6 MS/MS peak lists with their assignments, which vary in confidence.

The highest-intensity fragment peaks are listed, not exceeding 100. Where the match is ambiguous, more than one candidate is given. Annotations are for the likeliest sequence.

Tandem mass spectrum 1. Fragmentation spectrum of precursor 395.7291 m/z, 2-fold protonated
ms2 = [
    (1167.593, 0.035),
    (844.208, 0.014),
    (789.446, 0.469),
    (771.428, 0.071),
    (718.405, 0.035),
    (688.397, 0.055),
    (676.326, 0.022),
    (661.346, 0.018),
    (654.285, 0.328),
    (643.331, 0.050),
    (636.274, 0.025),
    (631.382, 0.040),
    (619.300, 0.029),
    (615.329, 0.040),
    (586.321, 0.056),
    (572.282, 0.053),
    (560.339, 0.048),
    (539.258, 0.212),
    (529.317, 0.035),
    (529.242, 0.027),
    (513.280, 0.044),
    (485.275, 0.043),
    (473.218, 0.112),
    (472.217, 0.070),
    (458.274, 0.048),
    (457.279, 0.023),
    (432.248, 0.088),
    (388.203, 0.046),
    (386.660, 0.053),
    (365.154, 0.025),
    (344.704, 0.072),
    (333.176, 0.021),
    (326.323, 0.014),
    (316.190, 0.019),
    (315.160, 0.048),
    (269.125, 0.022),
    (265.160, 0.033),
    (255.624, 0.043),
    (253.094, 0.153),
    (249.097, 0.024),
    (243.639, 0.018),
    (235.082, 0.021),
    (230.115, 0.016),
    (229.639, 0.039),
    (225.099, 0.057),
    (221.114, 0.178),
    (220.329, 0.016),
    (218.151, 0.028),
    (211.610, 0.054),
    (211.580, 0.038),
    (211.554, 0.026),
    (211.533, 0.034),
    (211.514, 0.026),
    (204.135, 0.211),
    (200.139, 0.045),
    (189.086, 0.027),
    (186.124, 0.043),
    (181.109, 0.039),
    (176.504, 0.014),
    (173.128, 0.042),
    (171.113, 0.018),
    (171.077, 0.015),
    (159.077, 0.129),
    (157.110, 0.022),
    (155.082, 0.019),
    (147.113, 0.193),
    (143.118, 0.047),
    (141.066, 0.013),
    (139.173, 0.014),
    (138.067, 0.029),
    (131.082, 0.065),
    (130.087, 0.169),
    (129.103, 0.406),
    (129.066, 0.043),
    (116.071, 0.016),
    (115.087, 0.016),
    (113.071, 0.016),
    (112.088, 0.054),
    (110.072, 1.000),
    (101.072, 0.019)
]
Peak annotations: 147.113 (y1); 204.135 (y2); 333.176 (y3); 432.248 (y4); 560.339 (y5); 631.382 (y6); 316.190 (y6²⁺); 688.397 (y7); 344.704 (y7²⁺); 159.077 (b2); 230.115 (b3); 457.279 (b5); 586.321 (b6); 643.331 (b7); 129.103 (y1-H2O); 130.087 (y1-NH3); 186.124 (y2-H2O); 315.160 (y3-H2O); 141.066 (b2-H2O); 131.082 (a2); 789.446 (precursor)
First choice: TGAKVEGK picked at isotope +1
Confidence: confident, 99%
Alternatives: none close

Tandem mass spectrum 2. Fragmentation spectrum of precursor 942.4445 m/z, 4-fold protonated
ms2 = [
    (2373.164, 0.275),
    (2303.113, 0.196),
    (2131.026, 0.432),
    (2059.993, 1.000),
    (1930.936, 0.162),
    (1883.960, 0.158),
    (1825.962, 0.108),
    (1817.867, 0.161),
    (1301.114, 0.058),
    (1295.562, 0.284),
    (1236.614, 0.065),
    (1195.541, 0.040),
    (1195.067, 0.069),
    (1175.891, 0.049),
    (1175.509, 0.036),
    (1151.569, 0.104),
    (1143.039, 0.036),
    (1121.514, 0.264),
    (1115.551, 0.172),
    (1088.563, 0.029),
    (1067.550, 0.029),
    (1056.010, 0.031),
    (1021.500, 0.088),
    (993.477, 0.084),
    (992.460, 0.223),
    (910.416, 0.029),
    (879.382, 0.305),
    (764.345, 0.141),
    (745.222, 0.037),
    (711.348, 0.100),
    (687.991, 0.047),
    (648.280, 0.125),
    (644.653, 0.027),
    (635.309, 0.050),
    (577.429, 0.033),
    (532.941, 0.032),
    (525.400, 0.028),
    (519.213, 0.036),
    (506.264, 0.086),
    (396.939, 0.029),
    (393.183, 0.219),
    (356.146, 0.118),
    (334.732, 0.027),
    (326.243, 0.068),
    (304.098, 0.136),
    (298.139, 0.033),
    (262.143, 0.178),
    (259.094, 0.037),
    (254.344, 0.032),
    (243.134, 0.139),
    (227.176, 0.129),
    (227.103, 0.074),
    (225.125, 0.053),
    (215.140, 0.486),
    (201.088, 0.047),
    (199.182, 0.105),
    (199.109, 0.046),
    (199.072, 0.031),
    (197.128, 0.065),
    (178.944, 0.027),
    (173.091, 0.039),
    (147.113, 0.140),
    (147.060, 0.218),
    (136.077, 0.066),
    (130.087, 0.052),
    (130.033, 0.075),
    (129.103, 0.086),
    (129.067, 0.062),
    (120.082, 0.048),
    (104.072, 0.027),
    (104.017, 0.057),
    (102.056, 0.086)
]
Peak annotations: 147.113 (y1); 262.143 (y2); 393.183 (y3); 506.264 (y4); 635.309 (y5); 764.345 (y6); 879.382 (y7); 992.460 (y8); 1121.514 (y9); 1295.562 (y10); 648.280 (y10²⁺); 243.134 (b2); 2059.993 (b17); 1151.569 (b19²⁺); 2373.164 (b20); 1236.614 (b21²⁺); 129.103 (y1-H2O); 130.087 (y1-NH3); 225.125 (b2-H2O); 1021.500 (b17-H2O²⁺); 1143.039 (b19-NH3²⁺); 102.056 (a1); 215.140 (a2); 173.091 (internal-AE-CO); 199.109 (internal-PE-CO); 199.182 (internal-LI-CO); 201.088 (internal-AE); 227.103 (internal-PE); 227.176 (internal-LI); 259.094 (internal-EE); 304.098 (internal-C[+71.0371]E); 356.146 (internal-PEE); 519.213 (internal-PEEY); 136.077 (Imm-Y)
First choice: EIPEEYKEQAEELRN[+0.9840]SLIEAVC[+71.0371]ELDEELMDK
Confidence: leaning, 65%
Alternatives: EIPEEYKEQ[+0.9840]AEELRNSLIEAVC[+71.0371]ELDEELMDK - doubtful, 20%; other - doubtful, 15%
The fragments leave the site open.

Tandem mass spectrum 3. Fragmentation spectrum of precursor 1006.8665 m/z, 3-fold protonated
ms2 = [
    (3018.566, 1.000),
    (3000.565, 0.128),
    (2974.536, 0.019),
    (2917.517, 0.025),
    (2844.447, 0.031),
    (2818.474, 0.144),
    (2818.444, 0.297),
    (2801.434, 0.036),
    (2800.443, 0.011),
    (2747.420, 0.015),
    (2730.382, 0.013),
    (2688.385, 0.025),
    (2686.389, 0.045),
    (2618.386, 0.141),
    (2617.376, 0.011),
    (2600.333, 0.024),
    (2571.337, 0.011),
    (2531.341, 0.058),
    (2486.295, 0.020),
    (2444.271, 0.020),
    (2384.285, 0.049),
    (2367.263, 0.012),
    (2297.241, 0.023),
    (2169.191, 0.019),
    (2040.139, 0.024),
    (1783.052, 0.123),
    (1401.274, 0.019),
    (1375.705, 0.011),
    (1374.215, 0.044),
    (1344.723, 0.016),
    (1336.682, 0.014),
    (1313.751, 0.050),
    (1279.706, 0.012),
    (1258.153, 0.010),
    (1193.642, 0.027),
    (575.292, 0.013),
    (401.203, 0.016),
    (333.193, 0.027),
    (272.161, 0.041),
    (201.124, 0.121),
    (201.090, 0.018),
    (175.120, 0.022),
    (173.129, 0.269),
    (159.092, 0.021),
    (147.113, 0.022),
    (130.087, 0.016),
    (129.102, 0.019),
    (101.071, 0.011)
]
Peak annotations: 147.113 (y1); 1336.682 (b25²⁺); 129.102 (y1-H2O); 130.087 (y1-NH3); 2688.385 (y25-NH3); 1344.723 (y25-NH3²⁺); 3018.566 (precursor); 159.092 (Imm-W)
First choice: LAEIWEGILGVKAGVTDNFFM[+15.9949]IGGHSLK
Confidence: doubtful, 25%
Alternatives: KKDGW[+3.9949]TFGMTGAGLALTVGMIFISLFPR - doubtful, 10%; other - leaning, 65%
Different peptides fit this precursor.

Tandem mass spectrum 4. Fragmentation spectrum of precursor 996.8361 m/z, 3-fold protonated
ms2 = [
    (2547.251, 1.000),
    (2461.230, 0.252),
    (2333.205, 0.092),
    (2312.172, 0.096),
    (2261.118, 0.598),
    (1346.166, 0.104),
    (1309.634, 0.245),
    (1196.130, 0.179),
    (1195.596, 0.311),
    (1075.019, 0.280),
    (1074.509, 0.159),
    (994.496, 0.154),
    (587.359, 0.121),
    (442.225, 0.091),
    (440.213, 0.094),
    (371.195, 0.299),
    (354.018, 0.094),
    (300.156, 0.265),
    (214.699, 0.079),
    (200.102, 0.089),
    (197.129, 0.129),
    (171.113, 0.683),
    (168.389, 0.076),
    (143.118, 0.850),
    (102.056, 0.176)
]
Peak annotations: 587.359 (y4); 994.496 (y7); 2261.118 (y19); 2547.251 (y22); 1309.634 (y23²⁺); 171.113 (b2); 300.156 (b3); 371.195 (b4); 442.225 (b5); 143.118 (a2); 200.102 (internal-AQ); 102.056 (Imm-E)
First choice: GLEAASAQLEVIQIEGQAADYEDRIE[+14.0157]R
Confidence: doubtful, 15%
Alternatives: GLEAASAQLEVIQIEGQAADYEDR[+14.0157]IER - doubtful, 15%; other - leaning, 70%
The fragments leave the site open.

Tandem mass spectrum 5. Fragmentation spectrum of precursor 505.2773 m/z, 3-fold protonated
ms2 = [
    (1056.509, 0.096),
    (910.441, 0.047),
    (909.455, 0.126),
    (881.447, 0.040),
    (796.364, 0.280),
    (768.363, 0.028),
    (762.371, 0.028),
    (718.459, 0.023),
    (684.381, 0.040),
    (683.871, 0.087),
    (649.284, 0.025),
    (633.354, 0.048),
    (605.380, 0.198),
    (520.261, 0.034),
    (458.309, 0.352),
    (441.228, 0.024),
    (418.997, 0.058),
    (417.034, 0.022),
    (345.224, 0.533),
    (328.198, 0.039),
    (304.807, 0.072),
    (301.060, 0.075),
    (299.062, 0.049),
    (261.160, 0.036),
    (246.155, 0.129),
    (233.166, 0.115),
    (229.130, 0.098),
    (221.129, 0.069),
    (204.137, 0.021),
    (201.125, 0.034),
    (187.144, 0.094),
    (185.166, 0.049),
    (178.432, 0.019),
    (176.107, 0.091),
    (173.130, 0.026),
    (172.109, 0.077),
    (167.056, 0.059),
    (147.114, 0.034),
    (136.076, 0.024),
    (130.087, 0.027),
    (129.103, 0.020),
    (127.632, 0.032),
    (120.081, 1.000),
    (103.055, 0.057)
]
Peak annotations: 246.155 (y2); 345.224 (y3); 458.309 (y4); 605.380 (y5); 718.459 (y6); 633.354 (y10²⁺); 683.871 (y11²⁺); 520.261 (b4); 796.364 (b6); 909.455 (b7); 1056.509 (b8); 172.109 (y1-NH3); 229.130 (y2-NH3); 328.198 (y3-NH3); 221.129 (a2); 768.363 (a6); 881.447 (a7); 233.166 (internal-LF-CO); 261.160 (internal-LF); 120.081 (Imm-F)
First choice: FTDRFELFIVGR[+14.0157]
Confidence: fairly confident, 90%
Alternatives: none close

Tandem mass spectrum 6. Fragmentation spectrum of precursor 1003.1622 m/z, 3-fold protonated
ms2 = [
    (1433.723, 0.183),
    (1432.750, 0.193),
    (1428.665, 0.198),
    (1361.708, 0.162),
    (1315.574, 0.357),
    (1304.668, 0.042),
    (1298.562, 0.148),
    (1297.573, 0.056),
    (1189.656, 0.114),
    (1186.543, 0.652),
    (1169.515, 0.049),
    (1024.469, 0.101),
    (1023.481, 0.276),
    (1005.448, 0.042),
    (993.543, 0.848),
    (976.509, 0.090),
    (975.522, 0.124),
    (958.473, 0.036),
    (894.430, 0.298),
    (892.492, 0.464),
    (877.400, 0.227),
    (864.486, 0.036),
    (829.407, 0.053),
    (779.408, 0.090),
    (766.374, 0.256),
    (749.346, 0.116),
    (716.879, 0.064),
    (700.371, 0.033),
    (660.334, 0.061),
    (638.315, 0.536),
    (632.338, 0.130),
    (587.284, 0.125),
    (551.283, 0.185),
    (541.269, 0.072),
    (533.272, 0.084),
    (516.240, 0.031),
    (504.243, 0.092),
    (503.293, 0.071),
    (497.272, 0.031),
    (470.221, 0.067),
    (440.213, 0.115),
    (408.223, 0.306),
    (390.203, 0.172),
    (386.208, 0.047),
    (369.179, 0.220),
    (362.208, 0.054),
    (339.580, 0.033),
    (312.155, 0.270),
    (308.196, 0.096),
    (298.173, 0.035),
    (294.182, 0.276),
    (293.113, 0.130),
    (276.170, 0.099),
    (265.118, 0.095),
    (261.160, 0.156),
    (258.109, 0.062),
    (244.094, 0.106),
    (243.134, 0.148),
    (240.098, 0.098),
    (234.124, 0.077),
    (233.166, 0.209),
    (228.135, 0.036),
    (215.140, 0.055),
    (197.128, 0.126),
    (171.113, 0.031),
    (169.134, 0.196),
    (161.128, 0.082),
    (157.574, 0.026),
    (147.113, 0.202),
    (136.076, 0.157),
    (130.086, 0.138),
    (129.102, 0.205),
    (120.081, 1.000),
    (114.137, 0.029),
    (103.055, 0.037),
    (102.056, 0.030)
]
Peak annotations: 147.113 (y1); 294.182 (y2); 408.223 (y3); 551.283 (y4); 638.315 (y5); 766.374 (y6); 894.430 (y7); 1023.481 (y8); 1186.543 (y9); 1315.574 (y10); 1428.665 (y11); 276.170 (b2); 503.293 (b4); 632.338 (b5); 779.408 (b6); 390.203 (b6²⁺); 892.492 (b7); 993.543 (b8); 497.272 (b8²⁺); 1189.656 (b10); 1361.708 (b12); 1432.750 (b13); 716.879 (b13²⁺); 129.102 (y1-H2O); 130.086 (y1-NH3); 533.272 (y4-H2O); 749.346 (y6-NH3); 877.400 (y7-NH3); 1005.448 (y8-H2O); 1169.515 (y9-NH3); 1297.573 (y10-H2O); 1298.562 (y10-NH3); 975.522 (b8-H2O); 976.509 (b8-NH3); 169.134 (internal-PV-CO); 197.128 (internal-PV); 215.140 (internal-IT); 228.135 (internal-NI); 233.166 (internal-FI-CO); 240.098 (internal-EQ-H2O); 243.134 (internal-IE); 244.094 (internal-DGA); 258.109 (internal-EQ); 261.160 (internal-FI); 265.118 (internal-EY-CO); 293.113 (internal-EY); 298.173 (internal-TPV); 312.155 (internal-PVD); 362.208 (internal-FIT); 369.179 (internal-PVDG); 440.213 (internal-PVDGA); 504.243 (internal-FNIE); 587.284 (internal-PVDGAF); 102.056 (Imm-E); 120.081 (Imm-F); 136.076 (Imm-Y)
First choice: KFNIEFITPVDGAFLEYEQQSE[+14.0157]NFK
Confidence: fairly confident, 90%
Alternatives: none close

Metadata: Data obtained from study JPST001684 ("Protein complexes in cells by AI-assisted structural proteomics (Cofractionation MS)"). The biological source of the sample is Bacillus subtilis subsp. subtilis str. 168. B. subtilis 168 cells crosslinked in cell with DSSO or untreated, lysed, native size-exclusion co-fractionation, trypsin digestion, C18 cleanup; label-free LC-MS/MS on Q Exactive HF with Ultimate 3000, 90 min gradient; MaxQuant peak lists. Proteins were cut into peptides with trypsin.